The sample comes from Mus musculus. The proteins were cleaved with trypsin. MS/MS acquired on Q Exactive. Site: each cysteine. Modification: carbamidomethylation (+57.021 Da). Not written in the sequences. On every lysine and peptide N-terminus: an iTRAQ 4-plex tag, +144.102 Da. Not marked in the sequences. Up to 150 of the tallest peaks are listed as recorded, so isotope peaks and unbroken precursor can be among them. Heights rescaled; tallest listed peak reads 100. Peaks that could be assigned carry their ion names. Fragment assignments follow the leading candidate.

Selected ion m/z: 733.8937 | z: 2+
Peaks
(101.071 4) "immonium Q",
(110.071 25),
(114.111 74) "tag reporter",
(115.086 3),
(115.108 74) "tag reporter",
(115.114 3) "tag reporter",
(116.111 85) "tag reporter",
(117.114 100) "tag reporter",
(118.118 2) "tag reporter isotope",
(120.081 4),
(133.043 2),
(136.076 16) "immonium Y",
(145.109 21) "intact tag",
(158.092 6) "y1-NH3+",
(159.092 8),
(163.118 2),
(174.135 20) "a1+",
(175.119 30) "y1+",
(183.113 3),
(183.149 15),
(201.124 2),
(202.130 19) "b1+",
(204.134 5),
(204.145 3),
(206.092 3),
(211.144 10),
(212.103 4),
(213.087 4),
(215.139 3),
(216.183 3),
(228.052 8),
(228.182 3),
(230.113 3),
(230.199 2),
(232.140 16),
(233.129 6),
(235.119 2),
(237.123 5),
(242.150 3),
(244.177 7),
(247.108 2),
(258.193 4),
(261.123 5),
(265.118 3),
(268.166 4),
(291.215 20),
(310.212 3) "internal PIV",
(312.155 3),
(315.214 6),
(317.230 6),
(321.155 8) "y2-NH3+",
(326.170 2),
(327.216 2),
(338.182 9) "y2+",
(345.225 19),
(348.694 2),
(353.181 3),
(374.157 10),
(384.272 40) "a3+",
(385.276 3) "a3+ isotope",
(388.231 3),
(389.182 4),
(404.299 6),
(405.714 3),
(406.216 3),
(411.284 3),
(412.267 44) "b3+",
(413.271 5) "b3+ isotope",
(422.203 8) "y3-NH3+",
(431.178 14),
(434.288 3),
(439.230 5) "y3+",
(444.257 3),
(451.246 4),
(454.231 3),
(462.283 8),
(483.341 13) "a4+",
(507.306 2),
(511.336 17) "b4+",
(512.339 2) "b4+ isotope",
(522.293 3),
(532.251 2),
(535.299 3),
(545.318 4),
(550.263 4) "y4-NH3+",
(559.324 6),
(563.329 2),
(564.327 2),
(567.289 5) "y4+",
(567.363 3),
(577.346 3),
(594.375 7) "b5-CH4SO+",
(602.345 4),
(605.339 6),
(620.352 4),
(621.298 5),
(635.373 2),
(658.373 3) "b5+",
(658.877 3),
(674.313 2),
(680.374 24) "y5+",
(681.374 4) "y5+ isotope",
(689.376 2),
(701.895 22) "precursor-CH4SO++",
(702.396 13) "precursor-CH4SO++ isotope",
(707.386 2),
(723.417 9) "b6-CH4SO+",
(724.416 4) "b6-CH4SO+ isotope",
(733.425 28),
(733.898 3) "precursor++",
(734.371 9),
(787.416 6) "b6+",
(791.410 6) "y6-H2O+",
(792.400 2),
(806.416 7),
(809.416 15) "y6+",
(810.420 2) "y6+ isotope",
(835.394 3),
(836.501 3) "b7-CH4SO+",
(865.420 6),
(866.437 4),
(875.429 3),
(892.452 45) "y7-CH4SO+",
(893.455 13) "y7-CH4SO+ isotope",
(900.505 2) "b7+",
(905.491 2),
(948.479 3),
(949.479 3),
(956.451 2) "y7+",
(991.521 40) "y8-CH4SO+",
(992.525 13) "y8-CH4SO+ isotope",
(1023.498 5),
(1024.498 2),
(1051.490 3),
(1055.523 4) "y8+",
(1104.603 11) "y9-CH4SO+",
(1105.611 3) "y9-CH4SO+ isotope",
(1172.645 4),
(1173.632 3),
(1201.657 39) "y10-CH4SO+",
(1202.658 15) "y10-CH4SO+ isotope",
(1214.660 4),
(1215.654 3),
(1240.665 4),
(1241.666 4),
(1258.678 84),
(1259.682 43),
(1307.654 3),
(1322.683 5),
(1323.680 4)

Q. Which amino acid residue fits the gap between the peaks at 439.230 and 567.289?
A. Gap of 128.059 observed, consistent with residue mass 128.059 for glutamine (Q).

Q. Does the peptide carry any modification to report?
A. Yep: oxidation on M5.

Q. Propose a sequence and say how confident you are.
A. GPIVM(ox)ELQTYR [99%]

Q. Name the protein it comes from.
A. Pyruvate dehydrogenase E1 component subunit alpha, testis-specific form, mitochondrial (Pdha2, P35487), residues 279 to 289.

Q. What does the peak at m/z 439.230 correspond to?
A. The signal at m/z 439.230 is annotated y3+: the last 3 residues (TYR), charge 1+.

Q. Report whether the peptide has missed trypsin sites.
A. Zero.